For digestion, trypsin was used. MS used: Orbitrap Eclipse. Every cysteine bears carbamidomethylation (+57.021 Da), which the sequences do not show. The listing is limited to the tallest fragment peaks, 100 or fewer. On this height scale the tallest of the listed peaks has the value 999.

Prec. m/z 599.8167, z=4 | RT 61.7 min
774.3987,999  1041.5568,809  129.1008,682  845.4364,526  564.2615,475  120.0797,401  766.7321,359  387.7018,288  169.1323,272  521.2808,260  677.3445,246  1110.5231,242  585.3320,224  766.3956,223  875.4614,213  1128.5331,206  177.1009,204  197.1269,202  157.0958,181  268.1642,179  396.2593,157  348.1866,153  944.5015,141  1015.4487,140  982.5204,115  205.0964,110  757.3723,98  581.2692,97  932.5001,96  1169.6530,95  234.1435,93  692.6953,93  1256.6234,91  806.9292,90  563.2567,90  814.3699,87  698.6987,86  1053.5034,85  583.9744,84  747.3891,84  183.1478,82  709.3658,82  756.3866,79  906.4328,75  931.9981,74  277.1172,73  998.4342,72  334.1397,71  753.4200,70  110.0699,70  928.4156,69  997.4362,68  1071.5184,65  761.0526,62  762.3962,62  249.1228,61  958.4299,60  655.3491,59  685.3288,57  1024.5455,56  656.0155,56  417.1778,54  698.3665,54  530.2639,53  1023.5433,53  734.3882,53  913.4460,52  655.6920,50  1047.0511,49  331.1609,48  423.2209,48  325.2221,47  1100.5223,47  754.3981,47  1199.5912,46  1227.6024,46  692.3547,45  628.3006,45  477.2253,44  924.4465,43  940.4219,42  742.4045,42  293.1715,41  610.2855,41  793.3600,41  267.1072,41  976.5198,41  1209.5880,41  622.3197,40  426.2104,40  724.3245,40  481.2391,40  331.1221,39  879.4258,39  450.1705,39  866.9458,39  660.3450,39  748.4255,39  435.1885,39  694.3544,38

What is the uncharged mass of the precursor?
2395.238 Da, obtained as 4 × (m/z − 1.00728).

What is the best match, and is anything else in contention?
- VGFETIHENSIKPVAPLSENSK, 99%

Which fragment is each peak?
774.3987 y7 | 1041.5568 y10 | 129.1008 a2 | 845.4364 y8 | 564.2615 y5 | 120.0797 immonium F | 766.7321 y21^3 M+1 | 387.7018 y7^2 | 169.1323 int. PV-28 | 521.2808 y10^2 | 677.3445 y6 | 585.3320 y11^2 | 766.3956 y21^3 | 875.4614 y16^2 | 177.1009 int. GF-28 | 197.1269 int. PV | 157.0958 b2 | 268.1642 int. PVA | 396.2593 int. KPVA | 348.1866 y3 | 944.5015 y9 | 982.5204 y18^2 | 205.0964 int. GF | 757.3723 y7-17 | 932.5001 y17^2 M+1 | 1169.6530 y11 | 234.1435 y2 | 806.9292 y15^2 | 698.6987 y19^3 M+1 | 583.9744 y16^3 | 747.3891 y20^3 | 756.3866 y7-18 | 931.9981 y17^2 | 277.1172 int. FE | 334.1397 int. GFE | 110.0699 immonium H | 249.1228 int. FE-28 | 655.3491 y18^3 | 1024.5455 y10-18 M+1 | 698.3665 y19^3 | 1023.5433 y10-18 | 913.4460 b8 | 1047.0511 y19^2 | 331.1609 y3-17 | 423.2209 y8^2 | 325.2221 int. KPV | 1227.6024 b11 | 477.2253 y4 | 742.4045 y14^2 | 267.1072 int. HE | 1209.5880 b11-18 | 481.2391 int. ETIH | 331.1221 int. ENS | 866.9458 y16-17^2 | 435.1885 int. GFET